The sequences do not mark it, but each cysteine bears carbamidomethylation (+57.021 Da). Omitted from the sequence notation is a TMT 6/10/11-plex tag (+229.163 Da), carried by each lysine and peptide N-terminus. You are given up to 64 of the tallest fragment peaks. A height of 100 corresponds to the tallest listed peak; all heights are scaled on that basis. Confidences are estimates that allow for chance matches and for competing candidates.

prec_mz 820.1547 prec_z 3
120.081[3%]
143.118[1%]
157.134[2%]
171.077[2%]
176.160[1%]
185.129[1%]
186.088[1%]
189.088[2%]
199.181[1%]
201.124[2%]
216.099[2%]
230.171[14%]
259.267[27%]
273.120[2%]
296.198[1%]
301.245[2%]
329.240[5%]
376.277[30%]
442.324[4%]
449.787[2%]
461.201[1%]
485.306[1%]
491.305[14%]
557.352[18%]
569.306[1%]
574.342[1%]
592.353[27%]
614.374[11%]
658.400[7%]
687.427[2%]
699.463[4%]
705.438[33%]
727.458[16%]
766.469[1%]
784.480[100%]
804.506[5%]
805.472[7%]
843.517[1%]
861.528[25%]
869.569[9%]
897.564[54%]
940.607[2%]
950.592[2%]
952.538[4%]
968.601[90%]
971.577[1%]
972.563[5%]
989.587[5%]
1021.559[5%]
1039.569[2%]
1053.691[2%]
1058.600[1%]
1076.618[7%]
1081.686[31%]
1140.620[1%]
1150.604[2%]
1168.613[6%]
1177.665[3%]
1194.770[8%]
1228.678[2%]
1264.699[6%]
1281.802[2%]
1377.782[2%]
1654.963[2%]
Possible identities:
1) VLN[Deamidated]GLGIAIISTSQGVLTDK	0.99
PTMs: deamidation on N3
Chemical formula: C104[13C]8H194N24[15N]2O34
Calculated monoisotopic mass: 2457.4460 Da
Precursor mass error: -1.5 ppm
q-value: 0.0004
Order not fixed by the main ion series: none
Peak annotations: b6 at 784.480; b8 at 968.601; b7 at 897.564; y4 at 705.438; b9 at 1081.686; y1 at 376.277; y3 at 592.353; y6 at 861.528; b3 at 557.352; b5 at 727.458; y2 at 491.305; whole tag at 230.171; b4 at 614.374; a7 at 869.569; b10 at 1194.770; y8 at 1076.618; y10 at 1264.699; y7 at 989.587; y5 at 804.506; b1 at 329.240; y7-NH3 at 972.563; a5 at 699.463; b2 at 442.324; y9 at 1177.665; internal SQG at 273.120; internal SQ at 216.099; a9 at 1053.691; internal ST-H2O at 171.077; y4-H2O at 687.427; a1 at 301.245; internal IS at 201.124; b11 at 1281.802; b8-H2O at 950.592; a8 at 940.607; y11 at 1377.782; b15 at 1654.963; internal IA-CO at 157.134; internal ST at 189.088; y6-H2O at 843.517; y7-H2O at 971.577; b6-H2O at 766.469; internal QG at 186.088; y3-H2O at 574.342; y8-H2O at 1058.600; internal IA at 185.129

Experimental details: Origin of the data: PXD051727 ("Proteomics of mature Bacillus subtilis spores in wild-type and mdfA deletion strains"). The sample was sourced from Bacillus subtilis PY79. The sample: strain: PY79; material: mature spores; extract: high pH reversed-phase peptide fraction; fraction: 7. Digestion protease: trypsin. Which instrument? Orbitrap Fusion.